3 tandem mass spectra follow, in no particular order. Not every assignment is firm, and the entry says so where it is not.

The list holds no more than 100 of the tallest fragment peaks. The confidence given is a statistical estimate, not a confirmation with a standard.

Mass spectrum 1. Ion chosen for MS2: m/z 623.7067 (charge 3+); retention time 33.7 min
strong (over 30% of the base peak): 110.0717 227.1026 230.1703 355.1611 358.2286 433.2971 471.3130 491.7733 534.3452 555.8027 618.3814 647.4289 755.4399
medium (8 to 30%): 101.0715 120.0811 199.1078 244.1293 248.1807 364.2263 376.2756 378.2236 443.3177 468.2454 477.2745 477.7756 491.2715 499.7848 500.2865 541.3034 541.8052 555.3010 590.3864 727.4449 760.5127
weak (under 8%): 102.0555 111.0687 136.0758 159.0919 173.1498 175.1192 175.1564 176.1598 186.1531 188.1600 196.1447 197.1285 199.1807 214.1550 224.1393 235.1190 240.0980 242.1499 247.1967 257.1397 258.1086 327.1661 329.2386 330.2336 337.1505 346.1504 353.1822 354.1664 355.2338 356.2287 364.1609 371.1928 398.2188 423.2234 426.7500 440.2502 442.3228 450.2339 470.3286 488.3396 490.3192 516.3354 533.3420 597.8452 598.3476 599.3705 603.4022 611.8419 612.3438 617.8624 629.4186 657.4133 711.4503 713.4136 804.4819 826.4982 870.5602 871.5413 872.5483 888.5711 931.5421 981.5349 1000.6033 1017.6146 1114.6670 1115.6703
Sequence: (tmt)-QLFHPEQLITGK(tmt) 70% or (tmt)-QIFHPEQLITGK(tmt) 25%
I/L variants: identical fragment masses.
Fragment matches for the leading candidate: y_1 (376.28), y_2 (433.30), y_3 (534.35), y_4 (647.43), y_5 (760.51), y_6 (888.57), y_7 (1017.61), y_8 (1114.67), b_1 (358.23), b_2 (471.31), b_3 (618.38), b_4 (755.44), b_4++ (378.22), b_5++ (426.75), b_6 (981.53), b_6++ (491.27), b_7++ (555.30), b_8++ (611.84), y_3-H2O (516.34), y_4-H2O (629.42), y_6-H2O (870.56), y_6-NH3 (871.54), a_1 (330.23), a_2 (443.32), a_3 (590.39), a_4 (727.44), internal-PE-CO (199.11), internal-QL-CO (214.16), internal-PE (227.10), internal-HP (235.12), internal-EQ-H2O (240.10), internal-QL (242.15), internal-EQ (258.11), internal-PEQ-H2O (337.15), internal-HPE-H2O (346.15), internal-EQL-H2O (353.18), internal-PEQ (355.16), internal-QLI (355.23), internal-HPE (364.16), internal-EQL (371.19), internal-LFH (398.22), internal-PEQL (468.25), immonium Q (101.07), immonium E (102.06), immonium H (110.07), immonium F (120.08), tag ion (230.17), b_6++ M+1 (491.77)

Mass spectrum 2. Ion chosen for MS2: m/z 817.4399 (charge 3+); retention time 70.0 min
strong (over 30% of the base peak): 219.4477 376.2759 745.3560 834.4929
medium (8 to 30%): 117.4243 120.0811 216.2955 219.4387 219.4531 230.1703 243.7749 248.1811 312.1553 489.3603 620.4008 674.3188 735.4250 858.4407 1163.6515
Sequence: (tmt)-DAEEAISQTIDTIVDMIK(tmt) 99%
Fragment matches: y_1 (376.28), y_2 (489.36), y_3 (620.40), y_4 (735.43), y_5 (834.49), y_8 (1163.65), b_4 (674.32), b_5 (745.36), b_6 (858.44), tag ion (230.17)

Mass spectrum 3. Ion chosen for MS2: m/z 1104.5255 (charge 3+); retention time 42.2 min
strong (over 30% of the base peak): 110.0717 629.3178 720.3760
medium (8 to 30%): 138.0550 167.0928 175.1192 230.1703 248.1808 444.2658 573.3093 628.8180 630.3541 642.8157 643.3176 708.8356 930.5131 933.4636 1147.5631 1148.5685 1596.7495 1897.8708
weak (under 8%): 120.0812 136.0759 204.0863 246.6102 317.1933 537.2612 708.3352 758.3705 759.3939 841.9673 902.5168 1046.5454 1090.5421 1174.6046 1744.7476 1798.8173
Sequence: (tmt)-VDEFPLC(cam)GHMVSDEYEQLSSEALEAAR 99%
Fragment matches: y_1 (175.12), y_3 (317.19), y_6 (630.35), y_7 (759.39), y_9 (933.46), y_10 (1046.55), y_11 (1174.60), b_2 (444.27), b_3 (573.31), b_4 (720.38), b_6 (930.51), b_7 (1090.54), b_8 (1147.56), b_9++ (642.82), b_10++ (708.34), y_12-H2O++ (643.32), a_6 (902.52), immonium H (110.07), immonium F (120.08), immonium Y (136.08), tag ion (230.17), b_10++ M+1 (708.84), b_8 M+1 (1148.57)

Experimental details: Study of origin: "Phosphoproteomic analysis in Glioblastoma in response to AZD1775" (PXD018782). The biological source of the sample is Homo sapiens. Proteins were proteolysed with trypsin. Peptide fragmentation: HCD.